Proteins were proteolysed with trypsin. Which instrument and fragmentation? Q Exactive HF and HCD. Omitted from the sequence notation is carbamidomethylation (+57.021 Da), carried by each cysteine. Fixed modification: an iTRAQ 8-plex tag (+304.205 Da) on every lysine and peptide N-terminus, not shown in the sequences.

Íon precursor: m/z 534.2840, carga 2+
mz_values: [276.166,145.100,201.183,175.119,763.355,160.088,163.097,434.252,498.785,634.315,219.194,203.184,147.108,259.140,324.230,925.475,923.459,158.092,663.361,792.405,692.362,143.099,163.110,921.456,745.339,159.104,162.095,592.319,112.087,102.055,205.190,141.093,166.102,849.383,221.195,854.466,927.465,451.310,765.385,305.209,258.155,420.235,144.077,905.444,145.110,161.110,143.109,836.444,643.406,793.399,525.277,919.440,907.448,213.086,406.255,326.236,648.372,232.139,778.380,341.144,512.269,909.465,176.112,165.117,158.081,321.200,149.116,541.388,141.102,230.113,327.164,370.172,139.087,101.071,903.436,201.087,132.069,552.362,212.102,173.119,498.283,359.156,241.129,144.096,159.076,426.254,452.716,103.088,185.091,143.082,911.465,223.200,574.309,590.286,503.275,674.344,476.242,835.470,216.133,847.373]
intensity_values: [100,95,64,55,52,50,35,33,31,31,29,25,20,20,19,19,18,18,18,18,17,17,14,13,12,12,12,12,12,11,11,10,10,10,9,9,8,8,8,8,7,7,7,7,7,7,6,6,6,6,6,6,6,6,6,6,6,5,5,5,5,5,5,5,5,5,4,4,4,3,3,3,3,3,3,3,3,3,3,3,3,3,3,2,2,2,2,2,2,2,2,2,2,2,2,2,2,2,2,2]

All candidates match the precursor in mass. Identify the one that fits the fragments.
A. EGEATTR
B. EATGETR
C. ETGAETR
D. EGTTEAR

ETGAETR, candidate C. Matching b and y ions: 5 for A, 6 for B, 8 for C and 5 for D.

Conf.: probable
Assignments:
m/z 102.055: imm E
m/z 112.087: imm R-NH3
m/z 158.092: y1-NH3
m/z 175.119: y1
m/z 230.113: y4-NH3^2
m/z 258.155: y2-H2O
m/z 259.140: y2-NH3
m/z 276.166: y2
m/z 359.156: TGAE internal
m/z 406.255: a1
m/z 434.252: b1
m/z 476.242: y4
m/z 525.277: precursor-H2O^2
m/z 574.309: b3-H2O
m/z 592.319: b3
m/z 634.315: y6
m/z 663.361: b4
m/z 792.405: b5